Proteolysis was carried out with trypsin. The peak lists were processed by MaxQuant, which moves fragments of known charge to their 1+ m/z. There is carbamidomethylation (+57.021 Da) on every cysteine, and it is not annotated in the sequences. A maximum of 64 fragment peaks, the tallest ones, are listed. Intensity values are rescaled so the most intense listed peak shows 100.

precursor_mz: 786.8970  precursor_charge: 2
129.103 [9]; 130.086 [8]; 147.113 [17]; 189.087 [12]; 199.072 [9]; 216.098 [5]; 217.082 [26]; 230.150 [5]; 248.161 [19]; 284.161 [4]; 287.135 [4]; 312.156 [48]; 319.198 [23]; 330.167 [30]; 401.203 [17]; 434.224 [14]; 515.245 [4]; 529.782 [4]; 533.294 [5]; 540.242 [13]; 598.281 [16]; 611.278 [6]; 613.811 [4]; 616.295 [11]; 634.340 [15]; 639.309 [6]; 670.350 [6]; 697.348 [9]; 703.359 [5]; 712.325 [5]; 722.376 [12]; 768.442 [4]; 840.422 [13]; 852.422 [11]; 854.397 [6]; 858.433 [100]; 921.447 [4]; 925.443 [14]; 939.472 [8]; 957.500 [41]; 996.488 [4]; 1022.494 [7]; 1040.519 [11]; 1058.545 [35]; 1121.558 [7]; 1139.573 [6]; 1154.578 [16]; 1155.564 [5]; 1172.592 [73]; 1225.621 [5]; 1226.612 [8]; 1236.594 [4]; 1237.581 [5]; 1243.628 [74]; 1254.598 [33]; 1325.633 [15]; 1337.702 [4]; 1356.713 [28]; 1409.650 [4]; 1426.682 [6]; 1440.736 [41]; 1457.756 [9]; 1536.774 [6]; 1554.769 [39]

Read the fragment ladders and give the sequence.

The precursor at m/z 786.8970, charge 2+, has a neutral mass of 1571.779 Da.

y ladder (C-terminus first), start = water + proton (19.018):
y1 147.113: +128.095 = K
y2 248.161: +101.048 = T
y3 319.198: +71.037 = A
y4 434.224: +115.026 = D
y5 533.294: +99.070 = V
y6 634.340: +101.046 = T
y8 858.433: +224.093 = tentatively H + S, order unknown
y9 957.500: +99.067 = V
y10 1058.545: +101.045 = T
y11 1172.592: +114.047 = N
y12 1243.628: +71.036 = A
y13 1356.713: +113.085 = L/I
y14 1457.756: +101.043 = T
MH+ minus the last y ion: 115.03 = D

b ladder, starting at 1.007 for a proton, read from the N-terminus:
b2 217.082: +216.075 = tentatively D + T, or E + S, order unknown
b3 330.167: +113.085 = L/I
b4 401.203: +71.036 = A
b5 515.245: +114.042 = N
b6 616.295: +101.050 = T
b8 852.422: +236.127 = tentatively H + V, order unknown
b? 1139.573: +287.151 = tentatively M + R, order unknown
b? 1254.598: +115.025 = D
b? 1325.633: +71.035 = A
b? 1426.682: +101.049 = T
MH+ less water exceeds the last b ion by 128.09, corresponding to K

Given the precursor mass, the b ion at 852.422 and the y ion at 858.433 break bonds that are 137.06 apart: H
Given the precursor mass, the b ion at 852.422 and the y ion at 634.340 break bonds that are 87.03 apart: S

Record: peptide DTLANTVHSTVDATK, matched; mass 1571.779 Da, calculated. These steps cannot tell L from I.

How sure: 99%
Interpreted peaks: 129.103 [y(1)-H2O], 130.086 [y(1)-NH3], 147.113 [y(1)], 189.087 [a(2)], 199.072 [b(2)-H2O], 216.098 [internal-NT], 217.082 [b(2)], 230.150 [y(2)-H2O], 248.161 [y(2)], 287.135 [internal-ANT], 312.156 [b(3)-H2O], 319.198 [y(3)], 330.167 [b(3)], 401.203 [b(4)], 434.224 [y(4)], 515.245 [b(5)], 529.782 [y(10)^2], 533.294 [y(5)], 598.281 [b(6)-H2O], 613.811 [y(12)-NH3^2], 616.295 [b(6)], 634.340 [y(6)], 670.350 [y(13)-NH3^2], 697.348 [b(7)-H2O], 703.359 [y(7)-H2O], 840.422 [y(8)-H2O], 852.422 [b(8)], 858.433 [y(8)], 921.447 [b(9)-H2O], 957.500 [y(9)], 1022.494 [b(10)-H2O], 1058.545 [y(10)], 1121.558 [b(11)-H2O], 1139.573 [b(11)], 1154.578 [y(11)-H2O], 1155.564 [y(11)-NH3], 1172.592 [y(11)], 1225.621 [y(12)-H2O], 1226.612 [y(12)-NH3], 1236.594 [b(12)-H2O], 1237.581 [b(12)-NH3], 1243.628 [y(12)], 1254.598 [b(12)], 1325.633 [b(13)], 1356.713 [y(13)], 1409.650 [b(14)-NH3], 1426.682 [b(14)], 1440.736 [y(14)-NH3], 1457.756 [y(14)]